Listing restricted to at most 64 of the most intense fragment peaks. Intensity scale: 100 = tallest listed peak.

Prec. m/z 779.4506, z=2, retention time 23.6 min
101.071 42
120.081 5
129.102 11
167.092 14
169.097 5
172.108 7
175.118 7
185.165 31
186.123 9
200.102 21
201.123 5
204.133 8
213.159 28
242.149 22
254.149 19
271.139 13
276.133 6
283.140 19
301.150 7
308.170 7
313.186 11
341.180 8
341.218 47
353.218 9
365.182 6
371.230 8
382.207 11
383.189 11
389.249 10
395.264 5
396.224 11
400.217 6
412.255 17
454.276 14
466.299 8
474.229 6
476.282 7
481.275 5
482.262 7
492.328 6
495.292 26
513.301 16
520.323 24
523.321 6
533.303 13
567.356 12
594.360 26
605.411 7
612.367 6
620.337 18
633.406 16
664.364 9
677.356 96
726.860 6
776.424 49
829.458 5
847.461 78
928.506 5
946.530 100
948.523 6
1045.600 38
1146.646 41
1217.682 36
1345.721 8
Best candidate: VLQATVVAVGSGSKGKG
Confidence in the match: 0.99
Other contenders: nothing close
Modified residues: none
Elemental formula: C67H120N20O22
Calculated monoisotopic mass: 1556.8886 Da
Share of listed intensity explained: 75%
Bond coverage: 13 of 16
Protein match: 10 kDa heat shock protein, mitochondrial (HSPE1, P61604)
Protein's organism: Homo sapiens
Neutral mass: 1556.887 Da
Residues the ladder does not order: V1-L2, K14-G15, K16-G17
Identified fragments:
| m/z | ion |
|---|---|
| 101.071 | Q immonium |
| 172.108 | internal QA-28 |
| 185.165 | a2 |
| 186.123 | y2-18 |
| 200.102 | internal QA |
| 201.123 | internal TV |
| 204.133 | y2 |
| 213.159 | b2 |
| 242.149 | internal LQ |
| 283.140 | internal QAT-18 |
| 301.150 | internal QAT |
| 313.186 | internal LQA |
| 341.218 | b3 |
| 371.230 | internal ATVV |
| 389.249 | y4 |
| 400.217 | internal QATV |
| 412.255 | b4 |
| 476.282 | y5 |
| 495.292 | b5-18 |
| 513.301 | b5 |
| 533.303 | y6 |
| 594.360 | b6-18 |
| 612.367 | b6 |
| 620.337 | y7 |
| 664.364 | y15-18^2 |
| 677.356 | y8 |
| 776.424 | y9 |
| 829.458 | y10-18 |
| 847.461 | y10 |
| 946.530 | y11 |
| 1045.600 | y12 |
| 1146.646 | y13 |
| 1217.682 | y14 |

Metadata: Taxon: Homo sapiens. Sample details: run type: fraction series; strain: MHCC97H; material: cells; health: hepatocellular carcinoma; method: Q Exactive, data-dependent LC-MS/MS. Fragmentation method: HCD.